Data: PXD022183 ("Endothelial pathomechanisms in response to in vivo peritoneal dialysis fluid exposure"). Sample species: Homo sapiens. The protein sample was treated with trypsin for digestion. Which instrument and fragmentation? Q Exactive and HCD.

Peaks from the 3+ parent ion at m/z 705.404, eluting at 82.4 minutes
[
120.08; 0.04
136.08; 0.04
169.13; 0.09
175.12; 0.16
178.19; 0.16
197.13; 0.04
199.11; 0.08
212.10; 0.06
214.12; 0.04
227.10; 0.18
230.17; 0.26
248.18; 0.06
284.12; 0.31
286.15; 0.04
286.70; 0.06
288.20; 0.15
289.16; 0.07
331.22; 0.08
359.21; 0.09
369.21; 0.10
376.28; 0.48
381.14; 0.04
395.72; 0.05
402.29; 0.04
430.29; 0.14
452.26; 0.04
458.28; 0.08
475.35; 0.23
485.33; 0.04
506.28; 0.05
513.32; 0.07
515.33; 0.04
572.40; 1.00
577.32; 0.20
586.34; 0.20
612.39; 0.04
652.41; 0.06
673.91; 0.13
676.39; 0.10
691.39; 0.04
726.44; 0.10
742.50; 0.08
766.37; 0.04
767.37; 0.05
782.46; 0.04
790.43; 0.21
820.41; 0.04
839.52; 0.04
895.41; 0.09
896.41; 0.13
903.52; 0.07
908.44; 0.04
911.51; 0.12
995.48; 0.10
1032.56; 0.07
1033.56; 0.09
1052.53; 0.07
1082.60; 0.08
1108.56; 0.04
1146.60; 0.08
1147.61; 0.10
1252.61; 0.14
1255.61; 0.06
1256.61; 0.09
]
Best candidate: [TMT6plex]-TVM[Oxidation]VNIENPEGIPVK[TMT6plex], near certain
Theoretical neutral mass: 2113.1859 Da
Matched intensity: 55%
Bond coverage: 12 of 14
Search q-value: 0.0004
Species: Homo sapiens
Neutral mass: 2113.190 Da
Residues the ladder does not order: P9-E10, G11-I12
Peak labels: 376.28 y1+; 475.35 y2+; 572.40 y3+; 286.70 y3++; 742.50 y5+; 331.22 b1+; 430.29 b2+; 577.32 b3+; 676.39 b4+; 790.43 b5+; 903.52 b6+; 1032.56 b7+; 1146.60 b8+; 513.32 b3-CH4SO+; 612.39 b4-CH4SO+; 726.44 b5-CH4SO+; 839.52 b6-CH4SO+; 1082.60 b8-CH4SO+; 402.29 a2+; 284.12 internal-PEG; 230.17 tag ion; 1033.56 b7+ M+1; 1147.61 b8+ M+1